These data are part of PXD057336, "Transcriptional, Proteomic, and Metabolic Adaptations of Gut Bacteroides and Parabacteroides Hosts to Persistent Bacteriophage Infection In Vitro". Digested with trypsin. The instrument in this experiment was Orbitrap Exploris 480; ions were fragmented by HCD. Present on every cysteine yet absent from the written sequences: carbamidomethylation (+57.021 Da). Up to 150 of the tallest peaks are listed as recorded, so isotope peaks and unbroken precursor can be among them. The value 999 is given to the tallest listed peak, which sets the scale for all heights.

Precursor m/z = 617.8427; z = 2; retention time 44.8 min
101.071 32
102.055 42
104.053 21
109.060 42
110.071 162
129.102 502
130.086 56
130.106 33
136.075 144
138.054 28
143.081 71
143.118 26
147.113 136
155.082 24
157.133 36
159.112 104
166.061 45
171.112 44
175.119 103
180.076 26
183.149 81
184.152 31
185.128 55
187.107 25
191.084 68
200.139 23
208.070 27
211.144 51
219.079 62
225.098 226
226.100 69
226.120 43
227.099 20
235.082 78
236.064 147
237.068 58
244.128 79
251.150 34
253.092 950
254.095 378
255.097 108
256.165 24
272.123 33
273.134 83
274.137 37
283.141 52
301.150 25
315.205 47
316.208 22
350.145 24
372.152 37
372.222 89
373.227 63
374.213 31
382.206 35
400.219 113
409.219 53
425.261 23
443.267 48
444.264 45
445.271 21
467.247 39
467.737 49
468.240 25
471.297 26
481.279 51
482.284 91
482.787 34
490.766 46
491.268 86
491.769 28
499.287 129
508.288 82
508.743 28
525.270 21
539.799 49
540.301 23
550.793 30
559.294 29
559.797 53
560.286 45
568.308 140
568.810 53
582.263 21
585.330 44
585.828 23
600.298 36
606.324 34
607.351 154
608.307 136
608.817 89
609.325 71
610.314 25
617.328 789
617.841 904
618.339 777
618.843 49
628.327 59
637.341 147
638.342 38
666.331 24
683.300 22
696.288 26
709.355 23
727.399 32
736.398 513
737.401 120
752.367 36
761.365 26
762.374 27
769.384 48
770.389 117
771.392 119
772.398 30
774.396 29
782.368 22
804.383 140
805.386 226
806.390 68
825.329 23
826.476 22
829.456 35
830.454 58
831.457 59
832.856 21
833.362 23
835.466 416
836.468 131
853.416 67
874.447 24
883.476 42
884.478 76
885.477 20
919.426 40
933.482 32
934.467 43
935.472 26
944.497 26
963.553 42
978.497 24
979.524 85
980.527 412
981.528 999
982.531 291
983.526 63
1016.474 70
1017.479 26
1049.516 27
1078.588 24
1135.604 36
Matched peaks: immonium E at 102.055, a2 at 129.102, a2 M+1 at 130.106, immonium Y at 136.075, y1 at 175.119, a3 at 244.128, b3 at 272.123, GDK internal at 301.150, b4-H2O at 382.206, b4 at 400.219, y3 at 409.219, b5-H2O at 481.279, y8++ at 482.284, y8++ M+1 at 482.787, b5 at 499.287, y4 at 508.288, y9++ at 539.799, y9++ M+1 at 540.301, y10-NH3++ at 559.797, y10++ at 568.308, y10++ M+1 at 568.810, y5 at 607.351, b6-H2O at 610.314, precursor++ at 617.841, precursor++ M+1 at 618.339, precursor++ M+2 at 618.843, b6 at 628.327, b7 at 727.399, y6 at 736.398, y6 M+1 at 737.401, y7 at 835.466, y7 M+1 at 836.468, y8 at 963.553, y9 at 1078.588, y10 at 1135.604
Potential peptides:
1) VGDKVEVVYAR, 99%
Modifications: none; Elemental formula: C55H91N15O17; Calculated monoisotopic mass: 1233.6717 Da; Matched intensity: 35%; Bond coverage: 9 of 10; Precursor neutral mass: 1233.671 Da; Residues the ladder does not order: Y9-A10
Probable co-eluting peptide: DHPIYYAGPAK, 2+, precursor 616.30. Ions: y1 at 147.113, b2 at 253.092, y3 at 315.205, b3 at 350.145, y4 at 372.222, y6 at 606.324, y7 at 769.384, y9 at 979.524